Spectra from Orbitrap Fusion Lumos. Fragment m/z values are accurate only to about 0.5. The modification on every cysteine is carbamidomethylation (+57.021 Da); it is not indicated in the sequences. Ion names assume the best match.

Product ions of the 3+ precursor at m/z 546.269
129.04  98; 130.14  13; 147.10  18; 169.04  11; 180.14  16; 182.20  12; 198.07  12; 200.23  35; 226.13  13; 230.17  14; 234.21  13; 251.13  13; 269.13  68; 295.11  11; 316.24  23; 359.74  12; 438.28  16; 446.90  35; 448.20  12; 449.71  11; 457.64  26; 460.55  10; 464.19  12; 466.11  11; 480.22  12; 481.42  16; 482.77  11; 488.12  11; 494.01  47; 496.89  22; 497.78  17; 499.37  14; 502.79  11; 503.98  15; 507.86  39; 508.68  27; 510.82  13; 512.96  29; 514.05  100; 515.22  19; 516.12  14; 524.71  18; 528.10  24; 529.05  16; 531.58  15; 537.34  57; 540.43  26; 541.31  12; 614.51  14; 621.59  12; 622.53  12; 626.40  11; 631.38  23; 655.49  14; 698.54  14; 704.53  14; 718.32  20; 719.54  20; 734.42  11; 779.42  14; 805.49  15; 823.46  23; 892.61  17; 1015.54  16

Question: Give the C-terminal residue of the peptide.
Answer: That is lysine (K).

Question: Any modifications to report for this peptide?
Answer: Yes, specifically phosphorylation on S3.

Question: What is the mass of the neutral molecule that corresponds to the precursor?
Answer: First m/z − 1.00728, then × 3: 1635.785 Da.

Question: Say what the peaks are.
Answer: 147.10: y(1)+ | 631.38: y(6)+ | 316.24: y(6)++ | 718.32: y(7)+ | 359.74: y(7)++ | 1015.54: y(10)+ | 704.53: y(13)++ | 230.17: b(2)+ | 460.55: b(8)++ | 503.98: b(9)++ | 129.04: y(1)-H2O+ | 655.49: y(13)-H3PO4++ | 514.05: p-H3PO4+++ | 540.43: p-H2O+++

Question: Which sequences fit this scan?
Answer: TKS(ph)PKPAESPQSATK (strong)